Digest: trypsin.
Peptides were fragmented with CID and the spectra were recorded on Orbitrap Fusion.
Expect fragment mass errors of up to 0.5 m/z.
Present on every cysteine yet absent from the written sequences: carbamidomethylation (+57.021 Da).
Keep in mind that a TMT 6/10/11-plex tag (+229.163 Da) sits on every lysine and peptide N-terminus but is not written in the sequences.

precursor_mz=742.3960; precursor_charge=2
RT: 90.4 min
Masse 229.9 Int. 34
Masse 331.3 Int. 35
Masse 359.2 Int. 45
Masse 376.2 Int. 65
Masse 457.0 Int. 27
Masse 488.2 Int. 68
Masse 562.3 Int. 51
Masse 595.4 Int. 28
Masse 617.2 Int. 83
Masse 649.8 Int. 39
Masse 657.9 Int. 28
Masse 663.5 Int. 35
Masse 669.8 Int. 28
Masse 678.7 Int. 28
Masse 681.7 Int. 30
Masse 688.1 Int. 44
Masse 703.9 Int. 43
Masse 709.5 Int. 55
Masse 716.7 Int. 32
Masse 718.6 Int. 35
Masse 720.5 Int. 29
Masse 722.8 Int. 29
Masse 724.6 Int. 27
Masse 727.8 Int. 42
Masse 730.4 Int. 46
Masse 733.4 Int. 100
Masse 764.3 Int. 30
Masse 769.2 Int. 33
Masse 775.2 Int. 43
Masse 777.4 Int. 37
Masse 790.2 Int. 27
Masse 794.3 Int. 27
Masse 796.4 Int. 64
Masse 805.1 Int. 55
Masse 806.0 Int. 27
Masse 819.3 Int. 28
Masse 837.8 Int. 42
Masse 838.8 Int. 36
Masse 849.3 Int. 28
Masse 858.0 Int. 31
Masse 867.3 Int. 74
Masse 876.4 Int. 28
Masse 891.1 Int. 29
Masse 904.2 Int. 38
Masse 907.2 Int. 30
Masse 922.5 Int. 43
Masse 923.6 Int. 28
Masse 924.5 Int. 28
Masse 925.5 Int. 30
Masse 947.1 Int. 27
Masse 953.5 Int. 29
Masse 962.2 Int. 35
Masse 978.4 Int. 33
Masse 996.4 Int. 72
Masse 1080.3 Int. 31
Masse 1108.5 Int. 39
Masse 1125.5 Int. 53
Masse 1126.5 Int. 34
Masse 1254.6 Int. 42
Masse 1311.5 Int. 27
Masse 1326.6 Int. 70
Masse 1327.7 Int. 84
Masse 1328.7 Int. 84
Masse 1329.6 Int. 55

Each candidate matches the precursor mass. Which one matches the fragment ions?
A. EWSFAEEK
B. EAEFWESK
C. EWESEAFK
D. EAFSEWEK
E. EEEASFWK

(E)

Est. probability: 0.99
Interpreted peaks: a1 at 331.3; b1 at 359.2; y1 at 376.2; b2 at 488.2; y2 at 562.3; b3 at 617.2; b4 at 688.1; y3 at 709.5; p-H2O++ at 733.4; b5 at 775.2; y4 at 796.4; y5-H2O at 849.3; y5 at 867.3; b6 at 922.5; b6 iso1 at 923.6; y6 at 996.4; b7 at 1108.5; y7 at 1125.5; y7 iso1 at 1126.5